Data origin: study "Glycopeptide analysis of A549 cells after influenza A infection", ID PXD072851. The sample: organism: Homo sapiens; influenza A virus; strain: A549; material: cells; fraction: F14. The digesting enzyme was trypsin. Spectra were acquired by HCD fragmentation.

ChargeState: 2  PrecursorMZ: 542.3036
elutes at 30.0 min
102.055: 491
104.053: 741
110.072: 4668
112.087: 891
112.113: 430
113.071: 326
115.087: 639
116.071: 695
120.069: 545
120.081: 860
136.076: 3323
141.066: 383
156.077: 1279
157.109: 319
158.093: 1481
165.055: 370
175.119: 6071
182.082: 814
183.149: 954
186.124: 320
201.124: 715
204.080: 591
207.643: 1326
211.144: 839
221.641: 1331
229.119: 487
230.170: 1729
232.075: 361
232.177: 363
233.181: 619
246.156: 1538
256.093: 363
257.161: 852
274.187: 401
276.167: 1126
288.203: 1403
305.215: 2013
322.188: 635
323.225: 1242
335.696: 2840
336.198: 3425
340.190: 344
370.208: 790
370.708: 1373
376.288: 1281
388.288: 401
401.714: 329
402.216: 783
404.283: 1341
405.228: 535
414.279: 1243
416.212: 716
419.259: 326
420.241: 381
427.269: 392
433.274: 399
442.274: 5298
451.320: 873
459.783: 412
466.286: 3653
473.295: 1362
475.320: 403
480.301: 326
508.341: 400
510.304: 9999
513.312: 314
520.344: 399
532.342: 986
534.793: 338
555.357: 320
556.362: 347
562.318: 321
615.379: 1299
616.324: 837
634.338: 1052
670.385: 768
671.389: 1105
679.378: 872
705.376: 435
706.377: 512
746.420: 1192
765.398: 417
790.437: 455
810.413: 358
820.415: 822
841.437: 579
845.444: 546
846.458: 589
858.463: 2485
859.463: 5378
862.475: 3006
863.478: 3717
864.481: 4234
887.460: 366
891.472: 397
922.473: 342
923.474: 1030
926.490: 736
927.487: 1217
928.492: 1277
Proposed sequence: [TMTpro]-VAGM[Oxidation]MVR (90%)
Modifications: a TMTpro tag on the N-terminus and oxidation on M4 | Calculated mass: 1082.5901 Da | Explained intensity: 26% | Bond coverage: 6 of 6 | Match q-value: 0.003 | Source protein: Endoribonuclease Dicer (DICER1, Q9UPY3) | Location: 321-327 | Protein's organism: Homo sapiens | Measured neutral mass: 1082.593 Da | Order not fixed by the main ion series: none
What each peak is: 175.119 y1, 274.187 y2, 405.228 y3, 404.283 b1, 475.320 b2, 532.342 b3, 679.378 b4, 810.413 b5, 157.109 y1-H2O, 158.093 y1-NH3, 257.161 y2-NH3, 616.324 y6-CH4SO, 615.379 b4-CH4SO, 746.420 b5-CH4SO, 891.472 b6-H2O, 376.288 a1, 510.304 precursor-CH4SO++, 104.053 M immonium, 112.087 R-NH3 immonium, 305.215 cleaved tag